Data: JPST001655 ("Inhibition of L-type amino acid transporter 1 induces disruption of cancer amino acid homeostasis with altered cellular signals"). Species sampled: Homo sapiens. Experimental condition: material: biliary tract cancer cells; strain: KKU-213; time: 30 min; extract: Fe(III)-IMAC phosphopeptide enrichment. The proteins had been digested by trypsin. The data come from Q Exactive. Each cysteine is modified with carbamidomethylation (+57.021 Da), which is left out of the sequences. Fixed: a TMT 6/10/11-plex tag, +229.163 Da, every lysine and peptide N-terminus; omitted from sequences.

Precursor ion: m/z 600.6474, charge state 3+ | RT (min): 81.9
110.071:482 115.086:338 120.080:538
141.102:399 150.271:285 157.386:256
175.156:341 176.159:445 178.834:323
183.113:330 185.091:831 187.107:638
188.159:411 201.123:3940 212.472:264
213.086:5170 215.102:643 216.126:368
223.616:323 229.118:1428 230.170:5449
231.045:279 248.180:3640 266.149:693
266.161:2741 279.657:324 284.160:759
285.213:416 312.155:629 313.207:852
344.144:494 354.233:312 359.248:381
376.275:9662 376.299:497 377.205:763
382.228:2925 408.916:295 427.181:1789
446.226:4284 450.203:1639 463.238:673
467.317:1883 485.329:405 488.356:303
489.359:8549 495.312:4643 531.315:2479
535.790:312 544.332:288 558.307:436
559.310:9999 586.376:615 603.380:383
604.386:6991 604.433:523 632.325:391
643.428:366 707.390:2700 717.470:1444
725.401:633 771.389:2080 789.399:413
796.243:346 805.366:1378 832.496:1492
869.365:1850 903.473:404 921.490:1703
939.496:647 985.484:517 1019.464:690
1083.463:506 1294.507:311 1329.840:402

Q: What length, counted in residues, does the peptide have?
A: Length: 11 residues.

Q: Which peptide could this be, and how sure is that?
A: M[+15.9949]S[+79.9663]LPDVDLDLK, confident

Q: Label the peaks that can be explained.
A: 185.091 [int. PD-CO], 187.107 [int. DV-CO], 201.123 [int. DL-CO], 213.086 [int. PD], 215.102 [int. DV], 229.118 [int. DL], 230.170 [tag ion], 312.155 [int. PDV], 344.144 [int. DLD], 359.248 [y1-NH3], 376.275 [y1], 377.205 [b1], 427.181 [int. PDVD], 446.226 [b2-H3PO4], 489.359 [y2], 559.310 [b3-H3PO4], 586.376 [y3-H2O], 604.386 [y3], 717.470 [y4], 771.389 [b5-H3PO4], 805.366 [b5-CH4SO], 832.496 [y5], 869.365 [b5], 985.484 [b7-H3PO4], 1019.464 [b7-CH4SO], 1083.463 [b7]

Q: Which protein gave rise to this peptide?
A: Neuroblast differentiation-associated protein AHNAK (AHNAK, Q09666), residues 1067 to 1077.